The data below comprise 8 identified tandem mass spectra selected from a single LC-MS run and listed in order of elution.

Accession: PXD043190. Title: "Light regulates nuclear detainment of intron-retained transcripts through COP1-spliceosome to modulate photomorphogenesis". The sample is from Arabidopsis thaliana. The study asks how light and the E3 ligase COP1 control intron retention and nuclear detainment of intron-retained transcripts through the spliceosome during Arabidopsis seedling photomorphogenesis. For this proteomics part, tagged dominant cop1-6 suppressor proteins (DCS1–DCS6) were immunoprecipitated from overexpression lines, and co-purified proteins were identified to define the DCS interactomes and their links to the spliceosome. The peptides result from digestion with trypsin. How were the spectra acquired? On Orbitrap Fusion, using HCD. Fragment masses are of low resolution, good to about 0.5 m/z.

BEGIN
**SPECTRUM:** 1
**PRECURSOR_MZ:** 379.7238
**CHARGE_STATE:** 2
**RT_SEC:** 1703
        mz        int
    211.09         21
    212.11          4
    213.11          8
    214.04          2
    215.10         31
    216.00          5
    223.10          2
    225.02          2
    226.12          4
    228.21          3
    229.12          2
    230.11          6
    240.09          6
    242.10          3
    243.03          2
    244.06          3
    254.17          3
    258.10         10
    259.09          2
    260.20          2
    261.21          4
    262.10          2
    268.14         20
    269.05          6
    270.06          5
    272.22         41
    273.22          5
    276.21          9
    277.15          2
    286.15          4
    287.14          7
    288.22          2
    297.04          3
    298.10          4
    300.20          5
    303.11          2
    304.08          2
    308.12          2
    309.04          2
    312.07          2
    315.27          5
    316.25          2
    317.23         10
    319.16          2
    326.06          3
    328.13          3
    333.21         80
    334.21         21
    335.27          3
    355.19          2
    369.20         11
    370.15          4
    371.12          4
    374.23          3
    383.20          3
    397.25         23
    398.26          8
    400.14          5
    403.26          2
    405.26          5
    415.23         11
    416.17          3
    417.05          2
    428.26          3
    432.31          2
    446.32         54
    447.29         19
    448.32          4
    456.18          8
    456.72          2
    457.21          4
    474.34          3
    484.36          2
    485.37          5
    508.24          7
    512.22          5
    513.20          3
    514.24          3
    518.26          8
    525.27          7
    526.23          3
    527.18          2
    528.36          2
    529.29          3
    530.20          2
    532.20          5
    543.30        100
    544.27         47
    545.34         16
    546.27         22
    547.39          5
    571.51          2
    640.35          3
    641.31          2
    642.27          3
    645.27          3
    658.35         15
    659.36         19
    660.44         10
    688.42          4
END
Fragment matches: 303.11 y3 +GKV; 544.27 y6 +GPS; 215.10 b2 +IT; 272.22 b3 +G; 369.20 b4 +P; 456.18 b5 +S; 545.34 y6 13C
First choice: ITGPSGKV (prob. 85%)
Share of listed intensity explained: 18%
Peptide ends: one end was not made by the enzyme

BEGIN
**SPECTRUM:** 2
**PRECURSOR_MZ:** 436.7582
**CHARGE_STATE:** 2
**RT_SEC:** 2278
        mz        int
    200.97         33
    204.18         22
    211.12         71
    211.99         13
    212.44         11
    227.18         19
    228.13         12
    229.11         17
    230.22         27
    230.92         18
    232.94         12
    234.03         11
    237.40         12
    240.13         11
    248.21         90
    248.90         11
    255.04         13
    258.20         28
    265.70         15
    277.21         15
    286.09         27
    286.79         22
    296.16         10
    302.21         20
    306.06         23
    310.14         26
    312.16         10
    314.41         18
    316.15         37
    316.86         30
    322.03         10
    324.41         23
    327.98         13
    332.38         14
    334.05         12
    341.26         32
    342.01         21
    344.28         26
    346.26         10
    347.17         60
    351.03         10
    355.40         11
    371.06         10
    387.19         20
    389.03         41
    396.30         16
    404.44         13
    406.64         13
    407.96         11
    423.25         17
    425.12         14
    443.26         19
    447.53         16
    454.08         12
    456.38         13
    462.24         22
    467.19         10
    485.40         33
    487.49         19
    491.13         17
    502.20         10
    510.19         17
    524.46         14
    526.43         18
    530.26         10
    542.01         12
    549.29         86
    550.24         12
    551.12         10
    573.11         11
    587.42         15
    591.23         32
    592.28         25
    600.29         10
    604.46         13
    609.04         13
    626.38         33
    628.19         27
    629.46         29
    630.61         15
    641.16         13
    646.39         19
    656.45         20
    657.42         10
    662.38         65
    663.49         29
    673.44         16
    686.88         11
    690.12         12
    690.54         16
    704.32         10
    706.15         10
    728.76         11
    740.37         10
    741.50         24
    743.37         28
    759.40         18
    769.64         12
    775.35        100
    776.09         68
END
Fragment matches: 248.21 y2 +TK; 347.17 y3 +V; 462.24 y4 +D; 549.29 y5 +S; 662.38 y6 +I; 775.35 y7 +L; 211.12 b2 +PL; 296.16 a3; 550.24 y5 13C; 663.49 y6 13C
First choice: PLISDVTK (prob. 99%)
Share of listed intensity explained: 25%
Peptide ends: one end was not made by the enzyme

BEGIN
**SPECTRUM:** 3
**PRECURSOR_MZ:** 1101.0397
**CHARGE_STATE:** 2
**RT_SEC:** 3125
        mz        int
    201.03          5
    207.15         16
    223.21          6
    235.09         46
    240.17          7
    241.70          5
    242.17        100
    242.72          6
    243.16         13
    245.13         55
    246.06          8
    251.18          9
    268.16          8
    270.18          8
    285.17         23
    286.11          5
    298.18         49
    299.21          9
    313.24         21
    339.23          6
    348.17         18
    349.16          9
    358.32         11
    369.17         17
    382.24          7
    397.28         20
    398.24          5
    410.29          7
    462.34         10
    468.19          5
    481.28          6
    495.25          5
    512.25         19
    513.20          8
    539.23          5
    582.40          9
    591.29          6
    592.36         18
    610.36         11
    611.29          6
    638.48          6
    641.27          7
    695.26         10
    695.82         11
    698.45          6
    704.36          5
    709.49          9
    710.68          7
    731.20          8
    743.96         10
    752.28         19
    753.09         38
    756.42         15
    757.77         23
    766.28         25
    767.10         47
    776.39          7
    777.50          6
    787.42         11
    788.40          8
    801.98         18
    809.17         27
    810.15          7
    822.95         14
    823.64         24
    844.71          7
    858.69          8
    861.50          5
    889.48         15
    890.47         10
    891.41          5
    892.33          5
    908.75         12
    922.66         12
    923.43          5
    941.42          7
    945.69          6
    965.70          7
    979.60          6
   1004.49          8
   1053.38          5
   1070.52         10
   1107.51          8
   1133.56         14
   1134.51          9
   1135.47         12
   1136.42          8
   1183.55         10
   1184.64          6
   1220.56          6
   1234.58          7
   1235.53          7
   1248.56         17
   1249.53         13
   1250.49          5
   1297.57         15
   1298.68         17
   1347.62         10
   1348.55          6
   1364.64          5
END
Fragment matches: 245.13 y2 +PE; 358.32 y3 +I; 495.25 y4 +H; 1133.56 y10; 1248.56 y11 +D; 242.17 b3 +AGL; 313.24 b4 +A; 410.29 b5 +P; 481.28 b6 +A; 610.36 b7 +E; 709.49 b8 +V; 922.66 b18^2; 1107.51 b12-H2O; 1364.64 b14-H2O; 285.17 a4; 382.24 a5; 582.40 a7; 592.36 y5 or b7-H2O; 611.29 b7 13C; 1134.51 y10 13C; 1249.53 y11 13C
First choice: AGLAPAEVDEDGKEINPHIPE (prob. 99%)
Share of listed intensity explained: 29%
Peptide ends: one end was not made by the enzyme

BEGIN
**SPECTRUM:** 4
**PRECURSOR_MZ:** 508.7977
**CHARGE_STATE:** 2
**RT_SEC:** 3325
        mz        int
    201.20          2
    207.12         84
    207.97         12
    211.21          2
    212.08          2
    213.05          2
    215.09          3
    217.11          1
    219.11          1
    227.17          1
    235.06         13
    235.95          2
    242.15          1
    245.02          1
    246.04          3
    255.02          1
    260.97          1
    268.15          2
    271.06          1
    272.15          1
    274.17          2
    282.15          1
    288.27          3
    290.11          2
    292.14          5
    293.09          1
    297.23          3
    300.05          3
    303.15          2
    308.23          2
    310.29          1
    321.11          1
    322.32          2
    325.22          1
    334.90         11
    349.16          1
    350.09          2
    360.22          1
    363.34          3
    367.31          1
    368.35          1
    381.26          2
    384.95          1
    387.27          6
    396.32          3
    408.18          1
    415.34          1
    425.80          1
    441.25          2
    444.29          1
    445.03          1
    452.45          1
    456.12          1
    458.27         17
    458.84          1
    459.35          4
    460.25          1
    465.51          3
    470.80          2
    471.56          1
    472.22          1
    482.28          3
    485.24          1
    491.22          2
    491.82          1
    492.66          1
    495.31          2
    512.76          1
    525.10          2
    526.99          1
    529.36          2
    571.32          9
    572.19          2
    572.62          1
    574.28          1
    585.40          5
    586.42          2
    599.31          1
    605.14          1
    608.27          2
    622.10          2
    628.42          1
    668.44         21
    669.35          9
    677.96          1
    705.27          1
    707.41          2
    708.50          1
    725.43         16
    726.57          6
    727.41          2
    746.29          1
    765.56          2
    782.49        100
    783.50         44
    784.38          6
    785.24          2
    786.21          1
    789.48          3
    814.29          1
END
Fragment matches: 288.27 y2 +IR; 387.27 y3 +V; 458.27 y4 +A; 571.32 y5 +I; 668.44 y6 +P; 334.90 y6^2; 725.43 y7 +G; 363.34 y7^2; 782.49 y8 +G; 235.06 b2 +SF; 292.14 b3 +G; 274.17 b3-H2O; 207.12 a2; 572.19 y5 13C; 669.35 y6 13C; 726.57 y7 13C; 783.50 y8 13C
First choice: SFGGPIAVIR (prob. 99%)
Share of listed intensity explained: 70%
Peptide ends: one end was not made by the enzyme

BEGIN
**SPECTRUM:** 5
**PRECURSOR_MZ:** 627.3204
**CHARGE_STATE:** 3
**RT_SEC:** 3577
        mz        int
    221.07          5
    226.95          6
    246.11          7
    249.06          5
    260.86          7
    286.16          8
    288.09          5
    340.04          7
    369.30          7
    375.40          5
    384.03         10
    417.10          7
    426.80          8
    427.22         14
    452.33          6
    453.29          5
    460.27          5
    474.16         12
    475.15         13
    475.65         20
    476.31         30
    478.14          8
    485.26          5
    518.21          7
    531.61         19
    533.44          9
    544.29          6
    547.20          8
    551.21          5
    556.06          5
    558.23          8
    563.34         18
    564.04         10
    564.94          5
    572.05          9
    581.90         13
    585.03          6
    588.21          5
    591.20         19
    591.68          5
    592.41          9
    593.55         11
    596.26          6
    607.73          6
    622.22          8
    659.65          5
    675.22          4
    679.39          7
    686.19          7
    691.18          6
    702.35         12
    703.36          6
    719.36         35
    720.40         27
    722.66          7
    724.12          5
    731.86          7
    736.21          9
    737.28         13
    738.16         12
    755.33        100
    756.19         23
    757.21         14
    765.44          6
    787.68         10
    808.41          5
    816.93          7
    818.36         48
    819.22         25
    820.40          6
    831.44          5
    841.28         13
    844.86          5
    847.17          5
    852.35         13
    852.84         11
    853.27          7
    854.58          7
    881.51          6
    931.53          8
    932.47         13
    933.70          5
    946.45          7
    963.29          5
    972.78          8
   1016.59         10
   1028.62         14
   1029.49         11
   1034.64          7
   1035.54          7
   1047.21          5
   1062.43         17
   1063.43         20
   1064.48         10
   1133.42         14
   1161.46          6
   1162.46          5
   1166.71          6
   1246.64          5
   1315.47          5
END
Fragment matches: 818.36 y7; 563.34 y10^2 +PPI; 755.33 b8; 852.35 b9 +P; 427.22 b9^2; 475.65 b10^2 +P; 1062.43 b11 +I; 531.61 b11^2; 1246.64 b13 +PS; 737.28 b8-H2O or b15^2; 756.19 b8 13C; 819.22 y7 13C
First choice: ADISPTVAPPIPSEPM[+15.9949]NK (prob. 90%)
Share of listed intensity explained: 30%
Peptide ends: one end was not made by the enzyme

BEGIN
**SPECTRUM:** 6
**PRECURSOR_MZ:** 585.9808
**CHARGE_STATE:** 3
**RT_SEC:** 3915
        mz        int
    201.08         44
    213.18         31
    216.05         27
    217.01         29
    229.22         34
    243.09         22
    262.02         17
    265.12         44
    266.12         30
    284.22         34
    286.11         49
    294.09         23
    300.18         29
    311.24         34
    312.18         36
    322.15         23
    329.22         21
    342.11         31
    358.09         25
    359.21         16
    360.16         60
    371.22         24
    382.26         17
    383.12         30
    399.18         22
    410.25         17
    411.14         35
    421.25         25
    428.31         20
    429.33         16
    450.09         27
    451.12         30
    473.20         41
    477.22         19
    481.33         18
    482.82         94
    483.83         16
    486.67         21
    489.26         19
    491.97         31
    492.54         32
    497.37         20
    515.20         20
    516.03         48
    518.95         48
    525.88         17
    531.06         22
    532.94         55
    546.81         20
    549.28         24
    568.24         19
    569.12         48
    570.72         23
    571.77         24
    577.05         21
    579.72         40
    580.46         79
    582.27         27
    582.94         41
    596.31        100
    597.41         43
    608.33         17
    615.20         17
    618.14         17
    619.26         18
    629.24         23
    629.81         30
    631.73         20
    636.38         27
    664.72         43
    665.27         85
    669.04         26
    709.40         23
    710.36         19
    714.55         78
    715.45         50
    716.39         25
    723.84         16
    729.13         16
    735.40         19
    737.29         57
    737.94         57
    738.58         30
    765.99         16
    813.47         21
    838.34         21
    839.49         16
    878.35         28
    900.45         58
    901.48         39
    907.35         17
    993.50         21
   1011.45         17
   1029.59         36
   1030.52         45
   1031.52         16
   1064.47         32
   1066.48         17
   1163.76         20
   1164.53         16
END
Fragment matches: 265.12 y2 +VF; 489.26 y4 +SH; 813.47 y7 +VKP; 900.45 y8 +S; 451.12 y8^2; 1029.59 y9 +E; 515.20 y9^2; 571.77 y10^2 +I; 629.24 y11^2 +D; 665.27 y12^2 +A; 216.05 b2 +QS; 329.22 b3 +I; 428.31 b4 +V; 410.25 b4-H2O; 481.33 b5-H2O; 709.40 b7-H2O; 669.04 b13-H2O^2; 714.55 y6 or y13^2; 901.48 y8 13C
First choice: QSIVADIESVKPSHVF (prob. 99%)
Share of listed intensity explained: 20%
Peptide ends: one end was not made by the enzyme

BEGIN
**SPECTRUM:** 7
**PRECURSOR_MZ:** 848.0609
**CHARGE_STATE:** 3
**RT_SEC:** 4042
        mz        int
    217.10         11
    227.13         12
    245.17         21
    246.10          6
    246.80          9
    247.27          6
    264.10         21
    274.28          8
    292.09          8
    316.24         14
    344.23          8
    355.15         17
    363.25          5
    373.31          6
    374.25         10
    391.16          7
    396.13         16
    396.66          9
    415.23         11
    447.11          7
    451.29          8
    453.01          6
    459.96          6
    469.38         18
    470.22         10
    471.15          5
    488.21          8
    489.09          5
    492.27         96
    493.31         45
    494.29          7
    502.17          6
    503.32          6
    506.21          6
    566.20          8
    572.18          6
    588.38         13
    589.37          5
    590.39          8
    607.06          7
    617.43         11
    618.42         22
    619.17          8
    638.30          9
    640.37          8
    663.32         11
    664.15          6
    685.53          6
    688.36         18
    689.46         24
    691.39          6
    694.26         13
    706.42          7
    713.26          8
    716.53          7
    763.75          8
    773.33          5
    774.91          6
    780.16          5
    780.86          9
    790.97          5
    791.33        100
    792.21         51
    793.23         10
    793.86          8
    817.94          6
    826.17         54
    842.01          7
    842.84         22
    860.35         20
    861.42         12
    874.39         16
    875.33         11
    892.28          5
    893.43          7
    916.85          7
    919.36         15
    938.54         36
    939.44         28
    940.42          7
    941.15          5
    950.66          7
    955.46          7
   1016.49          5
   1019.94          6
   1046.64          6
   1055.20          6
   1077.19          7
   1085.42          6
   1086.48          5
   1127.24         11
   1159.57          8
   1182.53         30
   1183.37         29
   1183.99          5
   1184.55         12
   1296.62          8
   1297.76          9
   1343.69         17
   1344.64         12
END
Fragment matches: 492.27 y4; 246.80 y4^2; 694.26 y6 +SD; 791.33 y7 +P; 396.13 y7^2; 938.54 y8 +F; 1085.42 y9 +F; 1182.53 y10 +P; 1296.62 y11 +N; 713.26 y12^2 +K; 826.17 y14^2 +PE; 919.36 y15^2 +W; 292.09 b2 +QY; 391.16 b3 +V; 506.21 b4 +D; 706.42 b6 +EA; 892.28 b7 +W; 773.33 y7-H2O; 488.21 b4-H2O; 688.36 b6-H2O; 874.39 b7-H2O; 793.86 b13-H2O^2; 264.10 a2; 363.25 a3; 792.21 y7 13C; 939.44 y8 13C; 1086.48 y9 13C
First choice: QYVDEAWPEKNPFFPSDPYGR (prob. 99%)
Share of listed intensity explained: 45%
Peptide ends: one end was not made by the enzyme

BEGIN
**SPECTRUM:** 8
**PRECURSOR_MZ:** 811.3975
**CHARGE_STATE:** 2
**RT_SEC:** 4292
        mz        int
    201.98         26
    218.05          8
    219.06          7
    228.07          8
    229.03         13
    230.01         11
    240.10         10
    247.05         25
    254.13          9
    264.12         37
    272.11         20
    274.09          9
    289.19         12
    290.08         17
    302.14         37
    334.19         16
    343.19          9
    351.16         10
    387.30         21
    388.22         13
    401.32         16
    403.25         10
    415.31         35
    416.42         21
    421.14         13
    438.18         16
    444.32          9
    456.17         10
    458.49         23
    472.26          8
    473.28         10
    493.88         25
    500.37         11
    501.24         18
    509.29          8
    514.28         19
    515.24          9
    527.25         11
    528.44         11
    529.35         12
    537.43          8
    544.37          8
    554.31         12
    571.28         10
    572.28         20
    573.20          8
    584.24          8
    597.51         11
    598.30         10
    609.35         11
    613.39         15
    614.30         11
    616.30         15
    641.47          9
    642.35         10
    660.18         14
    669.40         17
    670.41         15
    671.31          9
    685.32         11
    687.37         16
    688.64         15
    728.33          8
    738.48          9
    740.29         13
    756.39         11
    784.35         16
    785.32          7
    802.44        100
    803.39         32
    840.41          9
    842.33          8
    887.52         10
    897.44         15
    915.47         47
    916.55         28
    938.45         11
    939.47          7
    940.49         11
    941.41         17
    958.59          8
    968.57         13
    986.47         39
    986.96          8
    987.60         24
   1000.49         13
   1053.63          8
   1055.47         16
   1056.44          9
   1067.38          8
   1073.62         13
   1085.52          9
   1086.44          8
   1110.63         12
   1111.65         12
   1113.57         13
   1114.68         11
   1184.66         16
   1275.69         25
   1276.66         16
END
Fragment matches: 264.12 y2 +NM; 351.16 y3 +S; 438.18 y4 +S; 509.29 y5 +A; 500.37 b5; 613.39 b6 +L; 1000.49 b11; 1113.57 b12 +L; 1184.66 b13 +A; 247.05 y2-NH3; 421.14 y4-NH3; 472.26 a5; 642.35 a7; 802.44 p-H2O^2; 1114.68 b12 13C
First choice: VVPGFLGGSADLASSNM (prob. 99%)
Share of listed intensity explained: 20%
Peptide ends: one end was not made by the enzyme